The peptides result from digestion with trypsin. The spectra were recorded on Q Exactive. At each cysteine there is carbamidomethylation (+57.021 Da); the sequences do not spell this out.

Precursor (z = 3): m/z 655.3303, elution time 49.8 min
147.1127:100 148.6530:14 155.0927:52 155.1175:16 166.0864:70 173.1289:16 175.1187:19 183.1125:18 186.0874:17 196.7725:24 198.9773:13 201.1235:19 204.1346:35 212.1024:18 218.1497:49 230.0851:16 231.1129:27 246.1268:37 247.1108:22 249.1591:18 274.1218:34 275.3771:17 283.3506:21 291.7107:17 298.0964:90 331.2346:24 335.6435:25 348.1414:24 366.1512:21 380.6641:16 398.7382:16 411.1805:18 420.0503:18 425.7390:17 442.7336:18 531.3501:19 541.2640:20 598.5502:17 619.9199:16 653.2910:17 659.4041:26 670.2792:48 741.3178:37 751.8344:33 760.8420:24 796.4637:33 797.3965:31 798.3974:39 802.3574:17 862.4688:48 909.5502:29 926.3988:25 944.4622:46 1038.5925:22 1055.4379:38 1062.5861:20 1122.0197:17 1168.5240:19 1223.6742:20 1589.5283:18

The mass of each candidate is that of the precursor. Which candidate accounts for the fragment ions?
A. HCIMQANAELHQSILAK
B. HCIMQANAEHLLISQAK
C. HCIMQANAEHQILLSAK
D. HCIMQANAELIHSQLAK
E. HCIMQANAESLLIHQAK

A fits best.

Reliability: high, 99%
Identified fragments: 147.1127 -> y1; 186.0874 -> int AN; 201.1235 -> y2-NH3; 218.1497 -> y2; 246.1268 -> int CI-CO; 274.1218 -> int CI; 298.0964 -> b2; 331.2346 -> y3; 335.6435 -> b5++; 398.7382 -> y7++; 411.1805 -> b3; 531.3501 -> y5; 653.2910 -> b11++; 659.4041 -> y6; 670.2792 -> b5; 741.3178 -> b6; 751.8344 -> b13-H2O++; 760.8420 -> b13++; 796.4637 -> y7; 909.5502 -> y8; 926.3988 -> b8; 1038.5925 -> y9; 1055.4379 -> b9; 1168.5240 -> b10; 1223.6742 -> y11